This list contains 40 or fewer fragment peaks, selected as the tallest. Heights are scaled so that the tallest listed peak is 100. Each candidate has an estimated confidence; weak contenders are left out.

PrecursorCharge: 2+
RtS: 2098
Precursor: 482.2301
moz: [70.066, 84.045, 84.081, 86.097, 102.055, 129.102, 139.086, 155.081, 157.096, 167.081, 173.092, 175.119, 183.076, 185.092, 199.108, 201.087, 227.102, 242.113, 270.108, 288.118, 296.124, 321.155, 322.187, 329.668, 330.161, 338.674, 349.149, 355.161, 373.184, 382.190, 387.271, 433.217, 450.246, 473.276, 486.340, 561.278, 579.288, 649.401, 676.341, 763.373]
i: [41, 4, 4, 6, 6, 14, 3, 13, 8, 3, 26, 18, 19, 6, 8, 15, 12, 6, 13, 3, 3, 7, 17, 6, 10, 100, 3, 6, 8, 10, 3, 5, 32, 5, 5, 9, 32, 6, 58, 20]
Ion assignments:
m/z 175.119: y(1)
m/z 322.187: y(2)
m/z 450.246: y(3)
m/z 579.288: y(4)
m/z 676.341: y(5)
m/z 338.674: y(5)^2
m/z 763.373: y(6)
m/z 382.190: y(6)^2
m/z 201.087: b(2)
m/z 288.118: b(3)
m/z 433.217: y(3)-NH3
m/z 561.278: y(4)-H2O
m/z 329.668: y(5)-H2O^2
m/z 330.161: y(5)-NH3^2
m/z 373.184: y(6)-H2O^2
m/z 183.076: b(2)-H2O
m/z 270.108: b(3)-H2O
m/z 102.055: a(1)
m/z 173.092: a(2)
m/z 157.096: SP-CO internal
m/z 167.081: SP-H2O internal
m/z 185.092: SP internal
m/z 199.108: PE-CO internal
m/z 227.102: PE internal
m/z 355.161: PEQ internal
m/z 70.066: P immonium
m/z 84.045: E-H2O immonium
Best hit: EASPEQFR
Match confidence: near certain
Also possible: none
Mods: none
Calculated mass: 962.4458 Da
Error: -0.1 ppm
Species: Bacillus atrophaeus
Order not fixed by the main ion series: E1-A2

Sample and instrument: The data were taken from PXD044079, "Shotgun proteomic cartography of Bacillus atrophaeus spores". The sample analysed here came from Bacillus atrophaeus ATCC 9372. The sample: strain: ATCC 9372; material: spores; extract: SDS-PAGE single band, trypsin digest. The sample was digested using trypsin. The instrument was Q Exactive HF.